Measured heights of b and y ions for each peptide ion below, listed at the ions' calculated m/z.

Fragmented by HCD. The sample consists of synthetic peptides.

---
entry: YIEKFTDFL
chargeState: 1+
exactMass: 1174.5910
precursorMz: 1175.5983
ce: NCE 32
mass: [277.155, 279.170, 406.197, 534.292, 681.361, 770.408, 782.408, 897.435, 899.451, 1044.504]
int: [0.74, 0.07, 0.52, 0.29, 1.00, 0.47, 0.31, 0.48, 0.24, 0.19]
ann: ["b2", "y2", "b3", "b4", "b5", "y6", "b6", "b7", "y7", "b8"]

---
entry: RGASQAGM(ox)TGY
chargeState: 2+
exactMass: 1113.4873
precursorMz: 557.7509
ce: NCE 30
mass: [182.081, 239.103, 285.167, 286.151, 314.662, 340.150, 372.199, 388.179, 438.703, 467.214, 500.258, 571.295, 615.244, 628.316, 775.352, 876.399, 933.421]
int: [0.73, 0.63, 0.05, 0.11, 0.28, 0.46, 0.16, 0.41, 0.15, 0.11, 0.48, 0.60, 0.07, 0.94, 1.00, 0.54, 0.39]
ann: ["y1", "y2", "b3", "b6++", "b7++", "y3", "b4", "b8++", "b9++", "b10++", "b5", "b6", "y6", "b7", "b8", "b9", "b10"]

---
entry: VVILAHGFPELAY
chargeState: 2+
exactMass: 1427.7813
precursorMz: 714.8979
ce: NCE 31
mass: [182.081, 199.144, 253.118, 312.228, 366.202, 419.253, 425.312, 467.779, 496.349, 532.300, 588.842, 592.298, 633.408, 690.430, 837.498, 933.446, 1004.484, 1063.594, 1117.568, 1176.678, 1230.652, 1247.715]
int: [0.78, 0.29, 0.60, 0.10, 0.05, 0.04, 0.03, 0.04, 0.05, 0.14, 0.02, 0.15, 0.14, 0.19, 0.77, 0.02, 0.02, 1.00, 0.02, 0.34, 0.06, 0.16]
ann: ["y1", "b2", "y2", "b3", "y3", "b8++", "b4", "b9++", "b5", "b10++", "b11++", "y5", "b6", "b7", "b8", "y8", "y9", "b10", "y10", "b11", "y11", "b12"]

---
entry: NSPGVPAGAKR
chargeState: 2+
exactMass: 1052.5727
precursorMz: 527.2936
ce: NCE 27
mass: [175.119, 202.082, 299.135, 300.185, 356.156, 426.756, 455.225, 470.272, 599.362, 698.431, 755.452, 852.505]
int: [0.01, 0.09, 0.01, 0.03, 0.02, 1.00, 0.07, 0.07, 0.46, 0.01, 0.04, 0.21]
ann: ["y1", "b2", "b3", "y6++", "b4", "y9++", "b5", "y10++", "y6", "y7", "y8", "y9"]

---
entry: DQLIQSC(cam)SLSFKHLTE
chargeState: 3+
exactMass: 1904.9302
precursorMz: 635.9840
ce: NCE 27
mass: [148.060, 244.093, 249.108, 357.177, 470.261, 499.251, 531.285, 598.320, 627.346, 654.816, 718.846, 774.414, 775.388, 831.930, 861.446, 1221.593, 1308.625]
int: [0.30, 1.00, 0.11, 0.42, 0.08, 0.06, 0.15, 0.04, 0.19, 0.22, 0.54, 0.06, 0.76, 0.74, 0.10, 0.03, 0.04]
ann: ["y1", "b2", "y2", "b3", "b4", "y4", "y9++", "b5", "y5", "y11++", "y12++", "y6", "y13++", "y14++", "y7", "y10", "y11"]

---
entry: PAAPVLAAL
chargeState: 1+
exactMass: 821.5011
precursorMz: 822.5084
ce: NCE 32
mass: [169.097, 203.139, 240.134, 274.176, 337.187, 387.260, 436.255, 549.340, 583.381, 620.377, 654.419, 691.414]
int: [0.27, 0.09, 1.00, 0.02, 0.38, 0.10, 0.91, 0.87, 0.52, 0.69, 0.11, 0.32]
ann: ["b2", "y2", "b3", "y3", "b4", "y4", "b5", "b6", "y6", "b7", "y7", "b8"]

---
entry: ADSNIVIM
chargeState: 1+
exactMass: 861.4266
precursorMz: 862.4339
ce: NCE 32
mass: [187.071, 263.142, 274.103, 388.146, 501.230, 600.299]
int: [0.13, 0.07, 0.10, 0.58, 1.00, 0.36]
ann: ["b2", "y2", "b3", "b4", "b5", "b6"]

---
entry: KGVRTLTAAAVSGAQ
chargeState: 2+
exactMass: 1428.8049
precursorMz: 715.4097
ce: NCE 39
mass: [147.076, 186.124, 218.114, 275.135, 285.192, 362.167, 378.740, 414.259, 441.293, 449.777, 461.235, 485.296, 534.830, 542.341, 655.425, 756.473, 827.510, 898.547, 969.584, 1068.652, 1155.684, 1212.706, 1283.743, 1301.717]
int: [1.00, 0.01, 0.27, 0.07, 0.02, 0.09, 0.02, 0.14, 0.06, 0.33, 0.02, 0.26, 0.02, 0.01, 0.02, 0.04, 0.11, 0.25, 0.51, 0.08, 0.03, 0.08, 0.03, 0.01]
ann: ["y1", "b2", "y2", "y3", "b3", "y4", "b7++", "b8++", "b4", "b9++", "y5", "b10++", "b11++", "b5", "b6", "b7", "b8", "b9", "b10", "b11", "b12", "b13", "b14", "y14"]

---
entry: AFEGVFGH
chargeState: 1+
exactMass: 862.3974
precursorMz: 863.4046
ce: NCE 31
mass: [156.077, 213.098, 219.113, 360.167, 405.177, 459.235, 504.245, 516.257, 645.299]
int: [0.85, 0.71, 0.36, 1.00, 0.33, 0.12, 0.08, 0.25, 0.10]
ann: ["y1", "y2", "b2", "y3", "b4", "y4", "b5", "y5", "y6"]